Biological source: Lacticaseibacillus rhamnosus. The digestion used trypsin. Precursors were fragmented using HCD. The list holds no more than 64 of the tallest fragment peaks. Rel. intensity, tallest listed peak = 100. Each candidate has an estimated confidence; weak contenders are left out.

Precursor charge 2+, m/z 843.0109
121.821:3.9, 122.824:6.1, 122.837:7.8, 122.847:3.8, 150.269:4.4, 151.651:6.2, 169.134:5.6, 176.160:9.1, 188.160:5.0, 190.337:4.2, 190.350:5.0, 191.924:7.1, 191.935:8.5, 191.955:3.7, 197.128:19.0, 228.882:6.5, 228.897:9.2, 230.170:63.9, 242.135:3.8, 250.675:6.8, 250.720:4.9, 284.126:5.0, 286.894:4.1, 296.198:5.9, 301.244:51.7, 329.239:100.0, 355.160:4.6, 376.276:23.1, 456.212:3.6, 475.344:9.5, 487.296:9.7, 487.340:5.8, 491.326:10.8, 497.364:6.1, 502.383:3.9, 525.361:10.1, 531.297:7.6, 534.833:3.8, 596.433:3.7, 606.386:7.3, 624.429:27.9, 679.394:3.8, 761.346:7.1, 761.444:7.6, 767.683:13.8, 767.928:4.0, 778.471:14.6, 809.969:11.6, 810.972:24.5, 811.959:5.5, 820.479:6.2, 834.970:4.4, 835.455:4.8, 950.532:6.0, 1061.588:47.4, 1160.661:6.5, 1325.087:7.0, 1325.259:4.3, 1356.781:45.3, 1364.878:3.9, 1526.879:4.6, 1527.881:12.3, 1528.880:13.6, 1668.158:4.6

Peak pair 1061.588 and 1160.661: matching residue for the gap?
The spacing comes out at 99.073. That corresponds to valine (V), residue mass 99.068.

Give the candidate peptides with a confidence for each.
[TMT6plex]-VPVVPADATMVK[TMT6plex]
Confidence: 99%

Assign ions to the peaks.
169.134 [internal PV-CO], 197.128 [internal PV], 230.170 [cleaved tag], 284.126 [internal PAD], 296.198 [internal PVV], 301.244 [a1], 329.239 [b1], 355.160 [internal PADA], 376.276 [y1], 456.212 [internal PADAT], 475.344 [y2], 497.364 [a3], 525.361 [b3], 531.297 [y8 2+], 596.433 [a4], 606.386 [y3], 624.429 [b4], 761.444 [y5-NH3], 778.471 [y5], 1061.588 [y8], 1160.661 [y9], 1356.781 [y11]

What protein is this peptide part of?
ABC transporter substrate binding protein (LRLFYP97_00835, A0A6N2Y086), residues 250 to 261; it is shared, with other genes numbering 3.

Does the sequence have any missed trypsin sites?
Zero.

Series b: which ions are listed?
b1, b3 and b4.

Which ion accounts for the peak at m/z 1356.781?
The ion y11 accounts for m/z 1356.781: the last 11 residues (PVVPADATMVK), charge 1+.